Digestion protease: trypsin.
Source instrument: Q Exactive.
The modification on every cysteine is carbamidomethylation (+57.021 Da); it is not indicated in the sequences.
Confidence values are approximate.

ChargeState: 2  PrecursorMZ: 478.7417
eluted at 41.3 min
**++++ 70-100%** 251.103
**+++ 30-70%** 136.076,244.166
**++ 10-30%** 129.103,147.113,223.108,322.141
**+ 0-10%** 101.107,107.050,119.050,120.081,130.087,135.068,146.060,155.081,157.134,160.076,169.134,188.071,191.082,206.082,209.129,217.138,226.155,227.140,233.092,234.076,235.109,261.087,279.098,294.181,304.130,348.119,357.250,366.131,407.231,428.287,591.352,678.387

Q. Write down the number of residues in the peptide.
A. 8 residues in total.

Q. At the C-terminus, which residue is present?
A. It is lysine (K).

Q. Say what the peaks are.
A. 147.113 [y1], 244.166 [y2], 357.250 [y3], 428.287 [y4], 591.352 [y5], 678.387 [y6], 279.098 [b2], 366.131 [b3], 129.103 [y1-H2O], 130.087 [y1-NH3], 226.155 [y2-H2O], 227.140 [y2-NH3], 261.087 [b2-H2O], 348.119 [b3-H2O], 251.103 [a2], 235.109 [internal YA], 304.130 [internal SYA-H2O], 322.141 [internal SYA], 101.107 [imm(K)], 136.076 [imm(Y)]

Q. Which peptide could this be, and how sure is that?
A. DYSYAIPK [very strong]

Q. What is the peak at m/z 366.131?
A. m/z 366.131: b3, the first 3 residues (DYS), charge 1+.

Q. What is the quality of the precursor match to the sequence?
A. Since the calculated m/z is 478.7398, the error works out to +3.9 ppm.

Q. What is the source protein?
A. Large ribosomal subunit protein uL4 (rplD, A0AA87NSG3, Treponema medium), residues 95 to 102.